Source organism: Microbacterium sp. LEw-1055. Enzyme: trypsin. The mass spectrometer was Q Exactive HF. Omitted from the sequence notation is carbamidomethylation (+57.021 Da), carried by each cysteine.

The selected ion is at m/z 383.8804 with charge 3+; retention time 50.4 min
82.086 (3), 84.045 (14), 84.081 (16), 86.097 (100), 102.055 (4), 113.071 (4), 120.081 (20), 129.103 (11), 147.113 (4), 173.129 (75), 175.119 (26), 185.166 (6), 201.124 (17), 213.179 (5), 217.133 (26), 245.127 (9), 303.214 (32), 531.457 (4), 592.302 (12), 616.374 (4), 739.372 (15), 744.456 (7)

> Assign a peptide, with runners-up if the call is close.
SLIPFSSDKR (very high)

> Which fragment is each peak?
  86.10 imm L/I
  173.13 a2
  303.21 y2
  217.13 int. PF-CO
  175.12 y1
  120.08 imm F
  201.12 b2
  84.08 imm K-NH3
  739.37 y6
  592.30 y5
  245.13 int. PF